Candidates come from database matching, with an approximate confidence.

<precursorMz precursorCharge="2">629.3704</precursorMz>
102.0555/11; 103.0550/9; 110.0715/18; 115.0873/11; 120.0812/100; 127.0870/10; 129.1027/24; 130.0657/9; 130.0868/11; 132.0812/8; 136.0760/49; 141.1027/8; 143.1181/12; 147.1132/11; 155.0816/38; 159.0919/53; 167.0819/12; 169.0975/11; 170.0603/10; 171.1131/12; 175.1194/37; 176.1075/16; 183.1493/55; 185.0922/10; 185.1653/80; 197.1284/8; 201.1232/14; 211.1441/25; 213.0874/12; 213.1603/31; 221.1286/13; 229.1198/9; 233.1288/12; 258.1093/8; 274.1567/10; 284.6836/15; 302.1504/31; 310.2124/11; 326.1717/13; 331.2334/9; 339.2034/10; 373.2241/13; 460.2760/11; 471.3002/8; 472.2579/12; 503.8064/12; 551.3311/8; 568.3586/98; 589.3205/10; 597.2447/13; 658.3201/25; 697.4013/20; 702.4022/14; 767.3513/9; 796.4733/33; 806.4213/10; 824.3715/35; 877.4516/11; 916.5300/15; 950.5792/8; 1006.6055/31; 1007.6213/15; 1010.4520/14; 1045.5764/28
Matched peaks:
102.0555,imm(E)
129.1027,y_1-H2O
130.0868,y_1-NH3
147.1132,y_1
185.1653,a_2
213.1603,b_2
331.2334,y_3
460.2760,y_4
589.3205,y_5
702.4022,y_6
916.5300,y_8
1045.5764,y_9
Matches:
  IVETLIEEALK [99%]
Molecular formula: C57H100N12O19
Monoisotopic mass: 1256.7228 Da
Share of listed intensity explained: 20%
Cleavages seen: 7 of 10
Precursor neutral mass: 1256.726 Da
Apparently also in the isolation window: FTWGGIFC[Carbamidomethyl]DR, 2+, precursor 629.79. Ions: y_1 175.1194, y_4 597.2447, y_6 767.3513, y_7 824.3715, y_8 1010.4520

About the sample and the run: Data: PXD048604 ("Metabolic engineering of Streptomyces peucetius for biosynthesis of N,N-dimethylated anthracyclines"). Species: Streptomyces peucetius subsp. caesius. Digestion was done with trypsin. MS instrument: Q Exactive HF | fragmentation: HCD.